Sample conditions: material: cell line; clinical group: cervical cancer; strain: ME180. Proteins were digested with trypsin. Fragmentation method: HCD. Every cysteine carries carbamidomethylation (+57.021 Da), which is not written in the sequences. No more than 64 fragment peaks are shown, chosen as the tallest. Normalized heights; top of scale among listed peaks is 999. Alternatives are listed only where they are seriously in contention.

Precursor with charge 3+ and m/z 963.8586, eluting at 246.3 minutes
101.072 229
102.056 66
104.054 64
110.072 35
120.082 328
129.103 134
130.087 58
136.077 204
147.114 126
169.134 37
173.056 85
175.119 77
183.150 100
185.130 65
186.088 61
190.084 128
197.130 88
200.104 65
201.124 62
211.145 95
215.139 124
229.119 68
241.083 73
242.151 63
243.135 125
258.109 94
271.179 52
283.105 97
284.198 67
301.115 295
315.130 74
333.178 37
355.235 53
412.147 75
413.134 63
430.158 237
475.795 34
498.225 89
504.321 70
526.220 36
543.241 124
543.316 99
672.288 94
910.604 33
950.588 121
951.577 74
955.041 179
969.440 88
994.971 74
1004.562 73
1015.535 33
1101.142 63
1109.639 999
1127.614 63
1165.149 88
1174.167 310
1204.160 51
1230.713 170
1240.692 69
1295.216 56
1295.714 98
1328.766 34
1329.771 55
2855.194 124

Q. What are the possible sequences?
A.
  DGQELEPLVGEQLLQLWERLPLGEK | 0.99

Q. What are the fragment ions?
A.
- 147.114: y1+
- 333.178: y3+
- 543.316: y5+
- 1127.614: y9+
- 1240.692: y10+
- 955.041: y16++
- 1004.562: y17++
- 1109.639: y19++
- 1174.167: y20++
- 1230.713: y21++
- 1295.216: y22++
- 173.056: b2+
- 301.115: b3+
- 430.158: b4+
- 543.241: b5+
- 672.288: b6+
- 129.103: y1-H2O+
- 130.087: y1-NH3+
- 1165.149: y20-H2O++
- 283.105: b3-H2O+
- 412.147: b4-H2O+
- 413.134: b4-NH3+
- 526.220: b5-NH3+
- 183.150: int. PL-CO
- 186.088: int. GQ
- 211.145: int. PL
- 215.139: int. EL-CO
- 242.151: int. QL
- 243.135: int. EL
- 258.109: int. QE
- 315.130: int. GQE
- 355.235: int. QLL
- 101.072: Q immonium
- 102.056: E immonium
- 1295.714: y22++ 13C

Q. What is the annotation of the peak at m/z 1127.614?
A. The peak at m/z 1127.614 comes from y9+, that is, the last 9 residues (WERLPLGEK), charge 1+.

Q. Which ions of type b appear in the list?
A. b2, b3, b4, b5 and b6.

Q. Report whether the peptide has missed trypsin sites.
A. 1 left uncut: after R19.